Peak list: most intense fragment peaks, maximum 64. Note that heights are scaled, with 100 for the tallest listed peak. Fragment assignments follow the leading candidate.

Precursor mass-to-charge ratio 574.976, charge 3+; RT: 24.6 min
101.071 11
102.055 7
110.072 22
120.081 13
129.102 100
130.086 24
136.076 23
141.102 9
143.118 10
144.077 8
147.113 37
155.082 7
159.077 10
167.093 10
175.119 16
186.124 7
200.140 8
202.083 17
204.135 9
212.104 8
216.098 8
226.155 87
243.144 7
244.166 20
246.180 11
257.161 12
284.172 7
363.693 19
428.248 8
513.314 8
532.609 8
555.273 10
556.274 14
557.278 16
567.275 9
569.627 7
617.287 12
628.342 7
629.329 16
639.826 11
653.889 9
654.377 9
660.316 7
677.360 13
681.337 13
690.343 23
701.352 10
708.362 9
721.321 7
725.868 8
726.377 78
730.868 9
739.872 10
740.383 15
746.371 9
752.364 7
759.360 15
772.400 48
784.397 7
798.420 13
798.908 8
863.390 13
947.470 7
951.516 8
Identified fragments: {"imm F": 120.081, "y1-H2O": 129.102, "y1-NH3": 130.086, "y1": 147.113, "int. GGS": 202.083, "int. PGG": 212.104, "y2-H2O": 226.155, "y2": 244.166, "y8²⁺": 363.693, "y4": 428.248, "y6-NH3": 555.273, "int. PKPFSA": 628.342, "y7": 629.329, "b14-NH3²⁺": 639.826, "y14²⁺": 677.360, "b7": 701.352, "y8-H2O": 708.362, "y8": 726.377, "b16²⁺": 740.383, "b8": 772.400, "y10": 951.516}
Assignment: SGPKPFSAPKPGGSPSPK - 0.90
Formula: C78H123N21O23 | Explained intensity: 55% | Backbone bonds with an ion: 8 of 17 | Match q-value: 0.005 | Precursor neutral mass: 1721.906 Da | Order not shown by the fragments: S1-K4, P5-S7, P9-K10, G12-S14, P15-S16

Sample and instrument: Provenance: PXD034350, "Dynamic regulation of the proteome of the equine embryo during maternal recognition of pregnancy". The biological material was derived from Equus caballus. Recorded for this sample: material: embryo (conceptus). The proteins were cleaved with trypsin. Spectra from Q Exactive HF, fragmentation method HCD.